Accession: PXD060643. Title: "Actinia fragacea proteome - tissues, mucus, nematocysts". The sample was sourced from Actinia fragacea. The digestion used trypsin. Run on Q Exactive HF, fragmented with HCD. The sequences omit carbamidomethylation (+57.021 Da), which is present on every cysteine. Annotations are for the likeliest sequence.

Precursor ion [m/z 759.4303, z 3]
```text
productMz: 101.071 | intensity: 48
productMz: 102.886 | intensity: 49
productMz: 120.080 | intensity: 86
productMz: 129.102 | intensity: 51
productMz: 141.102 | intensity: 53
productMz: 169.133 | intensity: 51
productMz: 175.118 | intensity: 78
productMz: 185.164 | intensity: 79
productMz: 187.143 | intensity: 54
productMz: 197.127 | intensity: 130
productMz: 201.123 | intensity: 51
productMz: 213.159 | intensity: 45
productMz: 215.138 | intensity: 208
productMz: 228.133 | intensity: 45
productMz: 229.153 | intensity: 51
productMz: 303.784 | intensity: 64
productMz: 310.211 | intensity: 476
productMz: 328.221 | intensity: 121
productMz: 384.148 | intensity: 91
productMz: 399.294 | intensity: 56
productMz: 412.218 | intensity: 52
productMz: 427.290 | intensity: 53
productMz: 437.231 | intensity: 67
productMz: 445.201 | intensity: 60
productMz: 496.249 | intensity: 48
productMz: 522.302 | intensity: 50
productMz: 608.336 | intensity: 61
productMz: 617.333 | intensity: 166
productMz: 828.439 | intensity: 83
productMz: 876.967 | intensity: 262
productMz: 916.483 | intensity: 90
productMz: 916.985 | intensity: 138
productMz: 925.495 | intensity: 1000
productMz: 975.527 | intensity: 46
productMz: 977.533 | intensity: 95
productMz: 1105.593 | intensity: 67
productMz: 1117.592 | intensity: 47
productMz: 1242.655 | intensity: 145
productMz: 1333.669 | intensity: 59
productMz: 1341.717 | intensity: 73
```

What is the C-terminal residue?
Arginine, i.e. R.

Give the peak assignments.
175.118: y1; 522.302: y4; 977.533: y8; 1105.593: y9; 1242.655: y10; 1341.717: y11; 828.439: y15 2+; 876.967: y16 2+; 925.495: y17 2+; 215.138: b2; 328.221: b3; 427.290: b4; 916.483: y17-H2O 2+; 916.985: y17-NH3 2+; 197.127: b2-H2O; 310.211: b3-H2O; 187.143: a2; 399.294: a4; 185.164: int IV-CO; 213.159: int IV; 228.133: int QV; 412.218: int PGSGI; 101.071: Imm-Q

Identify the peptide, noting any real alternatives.
LTIVPPGSGIVHQVNLEYLAR
Reliability: 0.99